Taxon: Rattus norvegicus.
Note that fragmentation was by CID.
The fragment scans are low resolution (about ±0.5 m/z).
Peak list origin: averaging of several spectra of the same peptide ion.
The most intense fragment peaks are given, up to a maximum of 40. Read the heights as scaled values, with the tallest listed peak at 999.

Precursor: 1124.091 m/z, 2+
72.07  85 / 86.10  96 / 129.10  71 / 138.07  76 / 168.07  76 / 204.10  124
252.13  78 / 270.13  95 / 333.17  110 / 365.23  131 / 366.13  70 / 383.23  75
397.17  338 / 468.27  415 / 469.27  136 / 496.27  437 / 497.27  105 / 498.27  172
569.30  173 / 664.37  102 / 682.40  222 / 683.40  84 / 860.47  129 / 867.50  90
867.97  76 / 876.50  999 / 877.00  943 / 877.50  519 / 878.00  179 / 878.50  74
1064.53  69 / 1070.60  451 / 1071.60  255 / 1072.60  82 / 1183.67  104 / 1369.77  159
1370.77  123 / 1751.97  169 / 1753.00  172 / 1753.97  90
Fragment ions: 72.07 imm V, 86.10 imm L/I, 129.10 y1-H2O, 204.10 y2, 333.17 y3, 397.17 b4, 468.27 a5, 496.27 b5, 497.27 b5+i, 664.37 b7, 860.47 b9-H2O, 867.50 y17-H2O^2, 876.50 y17^2, 878.50 b9, 1064.53 b11, 1070.60 y10, 1071.60 y10+i, 1183.67 y11, 1369.77 y13, 1370.77 y13+i, 1751.97 y17, 1753.00 y17+i
First choice: Q[Gln->pyro-Glu]LDGVPATIDALPEIVEAVEGK
Certainty: probable
Modified residues: cyclisation to pyroglutamate on Q1 | Explained intensity: 59% | Bond coverage: 8 of 21 | Taxon: Rattus norvegicus | Order not fixed by the main ion series: Q1-G4, P6-A7, T8-I9, D10-A11, P13-V19, G21-K22